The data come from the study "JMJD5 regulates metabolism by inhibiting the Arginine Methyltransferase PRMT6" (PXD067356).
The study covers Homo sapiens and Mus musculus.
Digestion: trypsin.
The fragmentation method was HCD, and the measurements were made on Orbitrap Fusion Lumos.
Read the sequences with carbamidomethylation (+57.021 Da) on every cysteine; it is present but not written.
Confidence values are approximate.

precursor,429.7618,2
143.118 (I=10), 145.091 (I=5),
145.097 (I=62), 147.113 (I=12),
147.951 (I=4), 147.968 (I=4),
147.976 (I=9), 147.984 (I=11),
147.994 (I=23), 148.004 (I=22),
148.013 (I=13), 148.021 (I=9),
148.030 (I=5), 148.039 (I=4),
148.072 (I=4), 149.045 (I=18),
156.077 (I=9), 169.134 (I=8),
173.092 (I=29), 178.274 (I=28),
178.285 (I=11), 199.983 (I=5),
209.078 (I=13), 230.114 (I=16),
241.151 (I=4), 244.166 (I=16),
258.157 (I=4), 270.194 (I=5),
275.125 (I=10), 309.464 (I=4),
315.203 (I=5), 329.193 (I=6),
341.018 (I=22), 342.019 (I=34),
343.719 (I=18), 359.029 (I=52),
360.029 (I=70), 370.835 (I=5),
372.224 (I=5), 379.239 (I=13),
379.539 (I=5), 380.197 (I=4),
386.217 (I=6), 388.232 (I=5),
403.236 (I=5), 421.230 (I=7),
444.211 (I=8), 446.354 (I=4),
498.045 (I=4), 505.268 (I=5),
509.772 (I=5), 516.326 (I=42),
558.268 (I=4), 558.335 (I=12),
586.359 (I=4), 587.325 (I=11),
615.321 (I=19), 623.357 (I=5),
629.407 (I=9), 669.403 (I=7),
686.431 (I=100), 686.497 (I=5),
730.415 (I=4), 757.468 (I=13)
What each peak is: 147.113: y1 +K, 516.326: y4 +NVR, 629.407: y5 +I, 686.431: y6 +G, 343.719: y6++, 757.468: y7 +A, 379.239: y7++, 173.092: b2 +TA, 230.114: b3 +G, 669.403: y6-NH3, 145.097: a2
Possible peptides: {"TAGINVRK": "99%"}
Formula: C36H67N13O11; Calculated mass: 857.5083 Da; Share of listed intensity explained: 36%; Backbone bonds with an ion: 5 of 7; Precursor neutral mass: 857.509 Da; Stretches of unproven order: N5-R7